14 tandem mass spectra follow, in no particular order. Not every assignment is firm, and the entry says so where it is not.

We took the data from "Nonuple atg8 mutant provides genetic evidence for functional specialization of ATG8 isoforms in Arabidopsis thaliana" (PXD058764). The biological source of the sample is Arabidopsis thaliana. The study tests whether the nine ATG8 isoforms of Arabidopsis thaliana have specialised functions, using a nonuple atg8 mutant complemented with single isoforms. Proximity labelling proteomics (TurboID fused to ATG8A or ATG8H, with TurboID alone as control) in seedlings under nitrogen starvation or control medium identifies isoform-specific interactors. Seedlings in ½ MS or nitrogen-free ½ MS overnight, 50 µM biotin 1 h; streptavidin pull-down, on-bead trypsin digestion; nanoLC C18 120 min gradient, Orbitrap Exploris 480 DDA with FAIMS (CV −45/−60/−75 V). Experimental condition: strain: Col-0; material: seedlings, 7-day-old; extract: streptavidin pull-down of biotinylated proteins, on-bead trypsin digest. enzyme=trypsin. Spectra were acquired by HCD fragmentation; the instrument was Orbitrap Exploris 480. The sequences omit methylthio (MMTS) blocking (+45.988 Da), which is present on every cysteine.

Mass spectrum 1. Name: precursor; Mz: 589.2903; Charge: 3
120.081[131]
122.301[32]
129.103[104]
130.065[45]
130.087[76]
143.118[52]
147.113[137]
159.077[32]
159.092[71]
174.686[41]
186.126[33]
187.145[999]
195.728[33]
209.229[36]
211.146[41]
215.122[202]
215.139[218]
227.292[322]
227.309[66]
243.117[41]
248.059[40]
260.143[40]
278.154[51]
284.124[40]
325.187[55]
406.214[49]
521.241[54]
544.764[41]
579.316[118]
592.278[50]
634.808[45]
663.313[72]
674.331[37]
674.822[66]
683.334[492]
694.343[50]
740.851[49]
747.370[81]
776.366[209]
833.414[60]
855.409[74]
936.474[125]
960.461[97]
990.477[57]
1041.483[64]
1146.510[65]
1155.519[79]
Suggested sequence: not identified

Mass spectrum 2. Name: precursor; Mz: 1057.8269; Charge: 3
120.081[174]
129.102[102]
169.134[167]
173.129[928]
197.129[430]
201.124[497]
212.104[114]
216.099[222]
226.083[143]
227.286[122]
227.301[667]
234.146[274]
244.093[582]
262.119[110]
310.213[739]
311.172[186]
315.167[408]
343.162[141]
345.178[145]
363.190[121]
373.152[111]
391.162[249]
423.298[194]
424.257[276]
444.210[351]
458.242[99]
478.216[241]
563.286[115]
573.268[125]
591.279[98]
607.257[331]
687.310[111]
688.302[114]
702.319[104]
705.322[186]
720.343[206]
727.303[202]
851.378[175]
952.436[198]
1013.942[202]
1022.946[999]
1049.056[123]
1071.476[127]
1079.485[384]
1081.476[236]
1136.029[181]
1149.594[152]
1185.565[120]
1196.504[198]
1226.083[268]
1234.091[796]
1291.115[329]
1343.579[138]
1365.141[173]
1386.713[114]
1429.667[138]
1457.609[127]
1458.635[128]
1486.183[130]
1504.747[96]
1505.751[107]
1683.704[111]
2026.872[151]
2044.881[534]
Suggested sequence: unknown

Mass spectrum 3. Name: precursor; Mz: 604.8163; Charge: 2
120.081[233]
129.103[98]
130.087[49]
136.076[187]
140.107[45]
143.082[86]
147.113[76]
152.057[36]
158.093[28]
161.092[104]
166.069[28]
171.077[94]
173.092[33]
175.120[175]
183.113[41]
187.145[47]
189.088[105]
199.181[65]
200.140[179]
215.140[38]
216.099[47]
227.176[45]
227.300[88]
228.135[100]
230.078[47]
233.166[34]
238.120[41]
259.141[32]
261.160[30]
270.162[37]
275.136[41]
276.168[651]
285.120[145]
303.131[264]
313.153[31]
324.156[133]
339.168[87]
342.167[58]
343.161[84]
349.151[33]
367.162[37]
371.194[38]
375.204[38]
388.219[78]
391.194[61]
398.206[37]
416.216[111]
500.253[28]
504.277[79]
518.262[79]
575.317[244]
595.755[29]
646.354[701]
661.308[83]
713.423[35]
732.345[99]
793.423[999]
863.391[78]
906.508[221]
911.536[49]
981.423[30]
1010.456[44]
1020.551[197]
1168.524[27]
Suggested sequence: STNLFAALDTR
Confidence: 99%
Close rivals: none in contention
Mass error: -1.4 ppm; Bond coverage: 9 of 10; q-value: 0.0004; Order not fixed by the main ion series: S1-T2
Identified fragments: y1 = 175.120; y2 = 276.168; y3 = 391.194; y4 = 504.277; y5 = 575.317; y6 = 646.354; y7 = 793.423; y8 = 906.508; y9 = 1020.551; b2 = 189.088; b3 = 303.131; b4 = 416.216; y1-NH3 = 158.093; y2-NH3 = 259.141; b2-H2O = 171.077; b3-H2O = 285.120; b4-H2O = 398.206; a2 = 161.092; a3 = 275.136; a4 = 388.219; internal AA = 143.082; internal NL-CO = 200.140; internal TN = 216.099; internal NL = 228.135; internal LF-CO = 233.166; internal LF = 261.160; internal AALD = 371.194; internal NLF = 375.204; immonium F = 120.081

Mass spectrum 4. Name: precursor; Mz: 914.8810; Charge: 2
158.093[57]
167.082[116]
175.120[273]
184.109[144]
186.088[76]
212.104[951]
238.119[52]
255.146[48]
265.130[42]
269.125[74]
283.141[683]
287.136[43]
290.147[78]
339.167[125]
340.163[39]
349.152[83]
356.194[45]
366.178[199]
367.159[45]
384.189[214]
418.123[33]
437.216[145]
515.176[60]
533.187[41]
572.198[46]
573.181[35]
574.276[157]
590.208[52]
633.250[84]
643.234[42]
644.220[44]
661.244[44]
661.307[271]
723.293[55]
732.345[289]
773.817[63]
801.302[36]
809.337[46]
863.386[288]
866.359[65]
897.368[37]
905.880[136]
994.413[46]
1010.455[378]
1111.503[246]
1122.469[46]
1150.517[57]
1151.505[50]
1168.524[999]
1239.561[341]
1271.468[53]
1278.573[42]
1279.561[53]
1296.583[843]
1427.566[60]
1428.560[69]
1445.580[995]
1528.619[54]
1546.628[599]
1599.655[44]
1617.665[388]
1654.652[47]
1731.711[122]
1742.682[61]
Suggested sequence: PNATCGAGTFMASHFDR
Confidence: 99%
Close rivals: none in contention
Mass error: -0.9 ppm; Bond coverage: 16 of 16; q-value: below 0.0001; Order not fixed by the main ion series: none
Identified fragments: y1 = 175.120; y2 = 290.147; y3 = 437.216; y4 = 574.276; y5 = 661.307; y6 = 732.345; y7 = 863.386; y8 = 1010.455; y9 = 1111.503; y10 = 1168.524; y11 = 1239.561; y12 = 1296.583; y13 = 1445.580; y13++ = 723.293; y14 = 1546.628; y14++ = 773.817; y15 = 1617.665; y15++ = 809.337; y16 = 1731.711; y16++ = 866.359; b2 = 212.104; b3 = 283.141; b4 = 384.189; b5 = 533.187; b6 = 590.208; b7 = 661.244; b16 = 1654.652; y1-NH3 = 158.093; y10-H2O = 1150.517; y10-NH3 = 1151.505; y12-H2O = 1278.573; y12-NH3 = 1279.561; y13-H2O = 1427.566; y13-NH3 = 1428.560; y14-H2O = 1528.619; y15-H2O = 1599.655; b3-H2O = 265.130; b4-H2O = 366.178; b4-NH3 = 367.159; b5-H2O = 515.176; b6-H2O = 572.198; b6-NH3 = 573.181; b7-H2O = 643.234; b7-NH3 = 644.220; b9-H2O = 801.302; a2 = 184.109; a3 = 255.146; a4 = 356.194; a7 = 633.250; precursor-H2O++ = 905.880; internal NA = 186.088; internal NAT-H2O = 269.125; internal NAT = 287.136

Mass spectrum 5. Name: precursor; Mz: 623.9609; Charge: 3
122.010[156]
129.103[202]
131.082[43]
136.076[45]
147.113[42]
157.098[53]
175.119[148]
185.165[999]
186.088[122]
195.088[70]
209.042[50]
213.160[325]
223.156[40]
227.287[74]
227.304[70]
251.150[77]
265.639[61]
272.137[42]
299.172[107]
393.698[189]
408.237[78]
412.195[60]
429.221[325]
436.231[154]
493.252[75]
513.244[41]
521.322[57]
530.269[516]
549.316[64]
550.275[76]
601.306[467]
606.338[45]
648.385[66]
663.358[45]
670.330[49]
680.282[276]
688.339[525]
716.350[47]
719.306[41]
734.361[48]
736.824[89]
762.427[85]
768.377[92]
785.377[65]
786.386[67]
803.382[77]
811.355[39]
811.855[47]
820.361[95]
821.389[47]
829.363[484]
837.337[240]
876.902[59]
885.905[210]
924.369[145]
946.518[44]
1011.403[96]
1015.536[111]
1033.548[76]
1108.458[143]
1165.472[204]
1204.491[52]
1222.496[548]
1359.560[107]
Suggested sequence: VLGQLHGGPSSCSATGT[Dehydrated]NR
Confidence: 85%
Close rivals: anything else (confidence 15%)
Mass error: -0.7 ppm; Bond coverage: 15 of 18; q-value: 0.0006; Protein's organism: Achromobacter lyticus; Order not fixed by the main ion series: G3-Q4, G16-N18
Identified fragments: y1 = 175.119; y4 = 429.221; y5 = 530.269; y5++ = 265.639; y6 = 601.306; y7 = 688.339; y8 = 837.337; y9 = 924.369; y10 = 1011.403; y11 = 1108.458; y12 = 1165.472; y13 = 1222.496; y14 = 1359.560; y14++ = 680.282; y15++ = 736.824; y17++ = 829.363; y18++ = 885.905; b2 = 213.160; b6 = 648.385; b8 = 762.427; b10 = 946.518; b11 = 1033.548; y2-NH3 = 272.137; y4-NH3 = 412.195; y5-NH3 = 513.244; y7-H2O = 670.330; y13-H2O = 1204.491; y17-H2O++ = 820.361; y18-H2O++ = 876.902; b11-H2O = 1015.536; a2 = 185.165; internal GQ = 186.088; internal HG = 195.088; internal LH-CO = 223.156; internal LH = 251.150; internal LGQ = 299.172; internal GQLH = 436.231

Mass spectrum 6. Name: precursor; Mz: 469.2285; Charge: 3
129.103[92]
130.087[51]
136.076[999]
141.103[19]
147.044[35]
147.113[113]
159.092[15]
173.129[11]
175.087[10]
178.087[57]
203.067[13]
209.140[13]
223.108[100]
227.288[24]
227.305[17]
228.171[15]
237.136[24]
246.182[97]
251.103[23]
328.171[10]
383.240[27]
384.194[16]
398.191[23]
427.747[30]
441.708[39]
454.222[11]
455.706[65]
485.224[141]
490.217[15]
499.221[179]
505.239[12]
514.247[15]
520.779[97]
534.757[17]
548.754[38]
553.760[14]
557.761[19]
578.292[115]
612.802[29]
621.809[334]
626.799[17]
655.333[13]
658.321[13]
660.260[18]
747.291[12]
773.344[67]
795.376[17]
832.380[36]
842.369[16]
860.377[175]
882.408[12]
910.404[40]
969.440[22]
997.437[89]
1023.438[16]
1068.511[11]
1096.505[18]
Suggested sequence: YSDADRDSLHVK
Confidence: 99%
Close rivals: none in contention
Mass error: +0.2 ppm; Bond coverage: 7 of 11; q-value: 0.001; Order not fixed by the main ion series: A4-D5, R6-L9
Identified fragments: y1 = 147.113; y2 = 246.182; y3 = 383.240; y7++ = 427.747; y9++ = 520.779; y10++ = 578.292; y11++ = 621.809; b2 = 251.103; b9 = 1023.438; y1-H2O = 129.103; y1-NH3 = 130.087; y2-H2O = 228.171; y11-H2O++ = 612.802; a2 = 223.108; internal SD = 203.067; internal HV-CO = 209.140; internal HV = 237.136; immonium Y = 136.076

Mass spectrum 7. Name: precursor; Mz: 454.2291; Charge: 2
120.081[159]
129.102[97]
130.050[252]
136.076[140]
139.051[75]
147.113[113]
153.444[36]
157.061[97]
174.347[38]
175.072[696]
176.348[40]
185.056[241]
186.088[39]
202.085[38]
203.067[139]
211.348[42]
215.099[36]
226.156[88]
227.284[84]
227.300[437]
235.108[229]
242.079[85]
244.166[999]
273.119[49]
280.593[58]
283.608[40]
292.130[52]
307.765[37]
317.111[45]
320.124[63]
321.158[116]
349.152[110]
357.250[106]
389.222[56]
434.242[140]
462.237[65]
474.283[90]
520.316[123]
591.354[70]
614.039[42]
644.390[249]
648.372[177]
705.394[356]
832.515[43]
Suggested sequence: DSGGAYLPK
Confidence: 99%
Close rivals: none in contention
Mass error: -1.2 ppm; Bond coverage: 7 of 8; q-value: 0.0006; Order not fixed by the main ion series: D1-S2
Identified fragments: y1 = 147.113; y2 = 244.166; y3 = 357.250; y4 = 520.316; y5 = 591.354; y6 = 648.372; y7 = 705.394; b2 = 203.067; b4 = 317.111; y1-H2O = 129.102; y2-H2O = 226.156; b2-H2O = 185.056; b3-H2O = 242.079; a2 = 175.072; internal GGA = 186.088; internal AY = 235.108; internal SGGA = 273.119; internal GAY = 292.130; internal GGAY = 349.152; immonium Y = 136.076

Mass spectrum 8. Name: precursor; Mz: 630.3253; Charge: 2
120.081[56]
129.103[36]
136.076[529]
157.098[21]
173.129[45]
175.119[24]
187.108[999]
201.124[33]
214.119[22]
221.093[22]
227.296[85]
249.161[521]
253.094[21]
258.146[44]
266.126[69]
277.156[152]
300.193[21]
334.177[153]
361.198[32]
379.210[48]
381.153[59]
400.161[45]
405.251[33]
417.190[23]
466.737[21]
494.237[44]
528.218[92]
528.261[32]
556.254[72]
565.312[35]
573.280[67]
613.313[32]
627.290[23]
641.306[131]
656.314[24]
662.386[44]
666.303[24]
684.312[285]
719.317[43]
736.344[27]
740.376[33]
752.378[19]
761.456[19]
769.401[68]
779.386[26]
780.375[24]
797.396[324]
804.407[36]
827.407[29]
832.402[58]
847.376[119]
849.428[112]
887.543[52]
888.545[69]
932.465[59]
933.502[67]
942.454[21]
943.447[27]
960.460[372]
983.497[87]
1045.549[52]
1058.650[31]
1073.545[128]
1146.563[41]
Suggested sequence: IYGVFDHQLPA
Confidence: 99%
Close rivals: none in contention
Mass error: +1.1 ppm; Bond coverage: 8 of 10; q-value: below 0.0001; Protein's organism: Arabidopsis thaliana; Order not fixed by the main ion series: F5-D6, P10-A11
Identified fragments: y2 = 187.108; y3 = 300.193; y5 = 565.312; y7 = 827.407; y9 = 983.497; y10 = 1146.563; b2 = 277.156; b3 = 334.177; b7 = 832.402; b8 = 960.460; b9 = 1073.545; b8-H2O = 942.454; a2 = 249.161; a7 = 804.407; a8 = 932.465; a9 = 1045.549; internal GV-CO = 129.103; internal GV = 157.098; internal YG = 221.093; internal DH = 253.094; internal HQ = 266.126; internal HQL = 379.210; internal DHQ = 381.153; internal FDH = 400.161; internal DHQL = 494.237; internal FDHQ = 528.218; immonium F = 120.081; immonium Y = 136.076

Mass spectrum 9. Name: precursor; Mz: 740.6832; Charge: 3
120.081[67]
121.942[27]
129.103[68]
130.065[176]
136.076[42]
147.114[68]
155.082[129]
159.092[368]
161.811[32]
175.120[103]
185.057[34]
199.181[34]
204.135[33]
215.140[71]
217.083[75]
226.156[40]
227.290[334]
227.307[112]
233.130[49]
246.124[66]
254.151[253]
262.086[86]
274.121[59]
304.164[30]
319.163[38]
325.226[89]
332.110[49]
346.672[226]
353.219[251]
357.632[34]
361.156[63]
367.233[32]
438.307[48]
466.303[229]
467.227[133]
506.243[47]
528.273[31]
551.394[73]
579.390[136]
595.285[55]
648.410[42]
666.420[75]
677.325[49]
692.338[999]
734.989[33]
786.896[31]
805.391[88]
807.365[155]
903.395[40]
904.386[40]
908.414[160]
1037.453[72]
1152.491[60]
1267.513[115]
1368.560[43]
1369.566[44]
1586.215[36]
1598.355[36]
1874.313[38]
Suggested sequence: PGVVLLSWTDDETDPQYER
Confidence: 99%
Close rivals: none in contention
Mass error: -4.7 ppm; Bond coverage: 17 of 18; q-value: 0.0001; Order not fixed by the main ion series: P1-G2
Identified fragments: y1 = 175.120; y2 = 304.164; y3 = 467.227; y4 = 595.285; y5 = 692.338; y5++ = 346.672; y6 = 807.365; y7 = 908.414; y8 = 1037.453; y9 = 1152.491; y10 = 1267.513; y11 = 1368.560; b2 = 155.082; b3 = 254.151; b4 = 353.219; b5 = 466.303; b6 = 579.390; b7 = 666.420; b7-H2O = 648.410; a3 = 226.156; a4 = 325.226; a5 = 438.307; a6 = 551.394; internal TD = 217.083; internal SW-CO = 246.124; internal SW = 274.121; internal TDD = 332.110; immonium Y = 136.076; immonium W = 159.092; y11 isotope = 1369.566

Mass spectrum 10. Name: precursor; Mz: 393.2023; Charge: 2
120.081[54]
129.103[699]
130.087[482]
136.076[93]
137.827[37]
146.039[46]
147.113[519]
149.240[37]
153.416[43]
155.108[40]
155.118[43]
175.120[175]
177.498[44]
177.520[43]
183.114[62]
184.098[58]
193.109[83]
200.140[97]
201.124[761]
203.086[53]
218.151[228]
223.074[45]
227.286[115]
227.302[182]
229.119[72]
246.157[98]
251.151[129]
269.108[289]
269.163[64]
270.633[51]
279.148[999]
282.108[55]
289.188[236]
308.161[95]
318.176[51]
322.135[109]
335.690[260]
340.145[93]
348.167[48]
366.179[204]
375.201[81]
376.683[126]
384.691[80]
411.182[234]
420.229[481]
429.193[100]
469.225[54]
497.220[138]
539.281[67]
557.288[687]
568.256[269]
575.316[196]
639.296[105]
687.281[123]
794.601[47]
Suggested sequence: N[Deamidated]LHMAAK
Confidence: 99%
Close rivals: none in contention
Mass error: -0.1 ppm; Bond coverage: 6 of 6; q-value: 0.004; Order not fixed by the main ion series: none
Identified fragments: y1 = 147.113; y2 = 218.151; y3 = 289.188; y4 = 420.229; y5 = 557.288; y5++ = 279.148; y6++ = 335.690; b2 = 229.119; b3 = 366.179; b4 = 497.220; b5 = 568.256; b6 = 639.296; y1-H2O = 129.103; y1-NH3 = 130.087; y2-H2O = 200.140; y5-NH3++ = 270.633; b3-H2O = 348.167; a2 = 201.124; a4 = 469.225; precursor-NH3++ = 384.691; internal MA = 203.086; internal LH = 251.151; internal HM = 269.108; internal HMA = 340.145; internal HMAA = 411.182

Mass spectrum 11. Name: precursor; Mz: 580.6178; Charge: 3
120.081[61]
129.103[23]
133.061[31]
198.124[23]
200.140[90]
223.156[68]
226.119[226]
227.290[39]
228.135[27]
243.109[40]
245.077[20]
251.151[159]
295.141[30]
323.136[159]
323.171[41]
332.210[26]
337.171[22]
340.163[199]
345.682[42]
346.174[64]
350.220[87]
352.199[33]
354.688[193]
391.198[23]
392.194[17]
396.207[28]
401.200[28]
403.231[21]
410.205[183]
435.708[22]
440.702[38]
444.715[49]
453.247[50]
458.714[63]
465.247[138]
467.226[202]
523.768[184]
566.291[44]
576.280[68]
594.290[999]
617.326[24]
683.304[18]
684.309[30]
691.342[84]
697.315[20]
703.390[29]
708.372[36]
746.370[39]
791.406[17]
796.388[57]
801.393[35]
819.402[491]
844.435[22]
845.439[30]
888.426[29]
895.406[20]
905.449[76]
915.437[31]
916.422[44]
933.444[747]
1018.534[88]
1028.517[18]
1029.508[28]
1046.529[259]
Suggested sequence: NPHQVN[Deamidated]GFVEDVAGQK
Confidence: 70%
Close rivals: anything else (confidence 30%)
Identified fragments: y4 = 403.231; y6 = 617.326; y7 = 746.370; y8 = 845.439; b8 = 895.406; y1-H2O = 129.103; immonium F = 120.081

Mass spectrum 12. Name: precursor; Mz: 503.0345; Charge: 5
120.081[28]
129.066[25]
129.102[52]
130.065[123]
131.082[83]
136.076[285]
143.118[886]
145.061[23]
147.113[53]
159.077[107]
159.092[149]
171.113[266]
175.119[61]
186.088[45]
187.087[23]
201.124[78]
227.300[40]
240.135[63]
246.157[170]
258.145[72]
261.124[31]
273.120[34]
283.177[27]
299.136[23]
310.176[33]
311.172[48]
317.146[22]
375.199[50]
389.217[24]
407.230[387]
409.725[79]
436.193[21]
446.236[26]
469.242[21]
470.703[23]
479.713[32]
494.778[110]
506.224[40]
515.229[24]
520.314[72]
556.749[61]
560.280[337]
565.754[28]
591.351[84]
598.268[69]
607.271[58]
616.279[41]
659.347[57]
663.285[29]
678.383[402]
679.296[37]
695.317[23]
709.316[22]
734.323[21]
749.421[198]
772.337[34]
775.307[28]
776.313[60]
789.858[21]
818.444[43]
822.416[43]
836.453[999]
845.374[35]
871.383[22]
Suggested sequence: N[Deamidated]NYRNAHSATTWSGQYVGGAEAR
Confidence: 40%
Close rivals: NN[Deamidated]YRNAHSATTWSGQYVGGAEAR (confidence 30%); NNYRN[Deamidated]AHSATTWSGQYVGGAEAR (confidence 25%)
Protein's organism: Streptomyces avidinii
Identified fragments under the best match: y1 = 175.119; y2 = 246.157; y3 = 375.199; y4 = 446.236; y6 = 560.280; y7 = 659.347; y8 = 822.416; b5 = 663.285; b6 = 734.323; b7 = 871.383; b7++ = 436.193; b8++ = 479.713; b9++ = 515.229; b10++ = 565.754; b11++ = 616.279; b12++ = 709.316; b15++ = 845.374; b8-H2O++ = 470.703; b9-H2O++ = 506.224; b10-H2O++ = 556.749; b11-H2O++ = 607.271; b14-H2O++ = 772.337; internal GGA = 186.088; internal SGQ = 273.120; immonium Y = 136.076; immonium W = 159.092

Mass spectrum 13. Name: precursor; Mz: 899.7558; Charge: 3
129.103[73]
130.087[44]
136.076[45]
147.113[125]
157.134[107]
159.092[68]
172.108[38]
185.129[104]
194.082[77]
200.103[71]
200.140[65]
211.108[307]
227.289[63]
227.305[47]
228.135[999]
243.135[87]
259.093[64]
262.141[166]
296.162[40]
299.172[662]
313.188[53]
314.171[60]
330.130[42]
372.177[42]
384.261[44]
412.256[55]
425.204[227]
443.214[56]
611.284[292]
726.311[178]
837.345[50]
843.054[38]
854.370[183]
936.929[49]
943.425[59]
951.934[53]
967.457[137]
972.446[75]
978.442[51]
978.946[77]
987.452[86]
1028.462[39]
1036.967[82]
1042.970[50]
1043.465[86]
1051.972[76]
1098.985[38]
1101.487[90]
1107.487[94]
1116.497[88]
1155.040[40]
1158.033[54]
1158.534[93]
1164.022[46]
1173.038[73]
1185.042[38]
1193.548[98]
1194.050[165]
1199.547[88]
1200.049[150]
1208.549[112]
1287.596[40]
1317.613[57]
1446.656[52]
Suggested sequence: VQALEEANNDLENK[Hex]IQDWYDK
Confidence: 75%
Close rivals: anything else (confidence 25%)
Identified fragments: y1 = 147.113; y2 = 262.141; y3 = 425.204; y4 = 611.284; y5 = 726.311; y6 = 854.370; y7 = 967.457; y14++ = 978.946; y18++ = 1200.049; b2 = 228.135; b3 = 299.172; b4 = 412.256; y1-H2O = 129.103; y1-NH3 = 130.087; y6-NH3 = 837.345; b2-NH3 = 211.108; a2 = 200.140; a4 = 384.261; internal AL-CO = 157.134; internal QA-CO = 172.108; internal AL = 185.129; internal QA = 200.103; internal LE = 243.135; internal EE = 259.093; internal ALE-H2O = 296.162; internal QAL = 313.188; internal ALE = 314.171; internal EEA = 330.130; internal LEE = 372.177; internal ALEE = 443.214; immonium Y = 136.076; immonium W = 159.092

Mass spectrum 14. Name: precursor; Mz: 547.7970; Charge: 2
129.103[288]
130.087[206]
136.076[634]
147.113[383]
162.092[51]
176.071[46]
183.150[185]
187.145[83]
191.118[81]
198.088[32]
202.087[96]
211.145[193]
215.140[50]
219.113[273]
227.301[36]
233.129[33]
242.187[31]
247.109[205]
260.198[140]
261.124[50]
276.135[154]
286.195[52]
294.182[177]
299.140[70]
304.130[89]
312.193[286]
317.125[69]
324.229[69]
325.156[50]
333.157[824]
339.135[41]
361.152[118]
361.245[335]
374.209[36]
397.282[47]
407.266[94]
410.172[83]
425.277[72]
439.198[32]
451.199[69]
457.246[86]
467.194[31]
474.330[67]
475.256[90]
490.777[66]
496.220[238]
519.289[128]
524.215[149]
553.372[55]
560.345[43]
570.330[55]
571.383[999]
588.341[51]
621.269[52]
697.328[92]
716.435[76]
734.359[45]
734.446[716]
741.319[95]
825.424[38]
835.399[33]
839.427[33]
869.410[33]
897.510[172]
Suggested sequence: GGT[Dehydrated]YYPITIK
Confidence: 90%
Close rivals: none in contention
Mass error: -1.2 ppm; Bond coverage: 9 of 9; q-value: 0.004; Order not fixed by the main ion series: none
Identified fragments: y1 = 147.113; y2 = 260.198; y3 = 361.245; y4 = 474.330; y5 = 571.383; y5++ = 286.195; y6 = 734.446; y7 = 897.510; y8++ = 490.777; y9++ = 519.289; b3 = 198.088; b4 = 361.152; b5 = 524.215; b6 = 621.269; b7 = 734.359; b8 = 835.399; y1-H2O = 129.103; y1-NH3 = 130.087; y2-H2O = 242.187; y5-H2O = 553.372; y6-H2O = 716.435; a4 = 333.157; a5 = 496.220; internal PI-CO = 183.150; internal IT-CO = 187.145; internal PI = 211.145; internal IT = 215.140; internal T[Dehydrated]Y-CO = 219.113; internal YP-CO = 233.129; internal T[Dehydrated]Y = 247.109; internal YP = 261.124; internal PIT-H2O = 294.182; internal GT[Dehydrated]Y = 304.130; internal PIT = 312.193; internal YPI = 374.209; internal T[Dehydrated]YY = 410.172; internal PITI = 425.277; internal GT[Dehydrated]YY = 467.194; internal YPIT = 475.256; immonium Y = 136.076